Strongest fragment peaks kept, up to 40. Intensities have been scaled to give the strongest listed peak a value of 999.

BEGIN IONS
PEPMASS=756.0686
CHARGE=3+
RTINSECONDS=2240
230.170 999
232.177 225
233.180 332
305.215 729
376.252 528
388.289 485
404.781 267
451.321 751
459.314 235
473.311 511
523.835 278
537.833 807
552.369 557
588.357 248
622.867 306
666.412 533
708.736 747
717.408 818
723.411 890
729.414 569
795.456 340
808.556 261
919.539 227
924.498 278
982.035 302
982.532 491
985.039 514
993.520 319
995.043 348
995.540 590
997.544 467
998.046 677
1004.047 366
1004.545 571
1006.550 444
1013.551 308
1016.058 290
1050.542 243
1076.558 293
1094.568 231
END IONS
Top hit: [+304.2071]-AK[+304.2071]HETS[+79.9663]EENTK[+304.2071] (high, 98%)
Mods: a TMTpro tag on the N-terminus, a TMTpro tag on K2, phosphorylation on S6 and a TMTpro tag on K11
Calculated monoisotopic mass: 2265.1824 Da
Share of listed intensity explained: 41%
Bond coverage: 10 of 10
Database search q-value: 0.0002
Protein: Eukaryotic translation initiation factor 3 subunit A (PF3D7_1212700, Q8I5S6)
Location: 1280-1290
Precursor neutral mass: 2265.184 Da
Fragment ions:
451.321  y1
552.369  y2
666.412  y3
795.456  y4
924.498  y5
376.252  b1
808.556  b2
404.781  b2++
473.311  b3++
537.833  b4++
588.357  b5++
993.520  y6-H3PO4
1094.568  y7-H3PO4
622.867  b6-H3PO4++
723.411  parent-H3PO4+++
305.215  cleaved tag

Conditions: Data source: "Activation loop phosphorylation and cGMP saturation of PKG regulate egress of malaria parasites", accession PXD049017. The sample under study is from Plasmodium falciparum 3D7. Experimental condition: strain: 3D7; material: schizonts; treatment: compound 2 for 2 h then washout for 15 min; extract: phosphopeptides (SMOAC TiO2 and Fe-NTA), high pH reversed-phase fraction; tmt mix: PKG-GFP control, pkg T695A and pkg T695E lines (rapamycin treated), 3 biological x 2 technical replicates; fraction: 4. The proteins were cleaved with trypsin. Instrument = Orbitrap Eclipse; fragmentation = HCD.